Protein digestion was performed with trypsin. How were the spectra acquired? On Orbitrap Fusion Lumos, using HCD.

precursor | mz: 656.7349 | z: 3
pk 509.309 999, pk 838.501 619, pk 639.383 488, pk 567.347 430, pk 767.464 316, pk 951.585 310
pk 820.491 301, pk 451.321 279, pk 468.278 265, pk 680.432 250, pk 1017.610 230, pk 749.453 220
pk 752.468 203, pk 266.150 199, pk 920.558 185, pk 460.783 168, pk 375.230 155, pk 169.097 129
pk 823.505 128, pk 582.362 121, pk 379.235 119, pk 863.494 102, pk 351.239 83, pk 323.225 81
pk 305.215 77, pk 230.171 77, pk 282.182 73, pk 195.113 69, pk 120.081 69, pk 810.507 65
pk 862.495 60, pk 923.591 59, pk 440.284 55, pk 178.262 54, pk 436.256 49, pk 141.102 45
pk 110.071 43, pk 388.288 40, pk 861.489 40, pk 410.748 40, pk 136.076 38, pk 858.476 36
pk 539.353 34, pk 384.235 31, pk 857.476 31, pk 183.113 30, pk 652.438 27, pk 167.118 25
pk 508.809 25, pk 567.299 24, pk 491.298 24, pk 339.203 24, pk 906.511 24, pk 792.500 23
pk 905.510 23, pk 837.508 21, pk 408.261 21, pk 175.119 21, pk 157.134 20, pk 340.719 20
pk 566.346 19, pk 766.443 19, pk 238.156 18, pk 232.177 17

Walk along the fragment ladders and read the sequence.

Since the precursor at m/z 656.7349 has charge 3+, its neutral mass is 1967.183 Da.

y ions in order from the C-terminus, measured from water plus a proton (19.018):
y1 451.321: +432.303 = K(+304.21)
y2 582.362: +131.041 = M
y3 639.383: +57.021 = G
y4 752.468: +113.085 = L/I
y5 823.505: +71.037 = A
y6 920.558: +97.053 = P
y7 1017.610: +97.052 = P
From the end of the y ladder to the whole peptide (MH+): 950.58 = an unresolved gap

b series from the N-terminal end, starting value H+ (1.007):
b1 468.278: +467.271 = Y with the terminal +304.21
b2 567.347: +99.069 = V
b3 680.432: +113.085 = L/I
b4 767.464: +87.032 = S
b5 838.501: +71.037 = A
b6 951.585: +113.084 = L/I

The match is [+304.2071]-YVISAIPPALGMK[+304.2071] (calculated mass 1967.177 Da). Caveat: nothing in these steps tells L from I.

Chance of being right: 99%
Identified fragments: 509.31 [y7^2]; 838.50 [b5]; 639.38 [y3]; 567.35 [b2]; 767.46 [b4]; 951.59 [b6]; 820.49 [b5-18]; 451.32 [y1]; 468.28 [b1]; 680.43 [b3]; 1017.61 [y7]; 749.45 [b4-18]; 752.47 [y4]; 266.15 [internal PPA]; 920.56 [y6]; 460.78 [y6^2]; 169.10 [internal PA]; 823.51 [y5]; 582.36 [y2]; 379.24 [internal AIPP]; 305.22 [cleaved tag]; 282.18 [internal AIP]; 195.11 [internal PP]; 810.51 [a5]; 923.59 [a6]; 440.28 [a1]; 436.26 [internal PPALG]; 141.10 [internal PA-28]; 136.08 [immonium Y]; 539.35 [a2]; 652.44 [a3]; 167.12 [internal PP-28]; 567.30 [internal PPALGM]; 339.20 [internal PALG]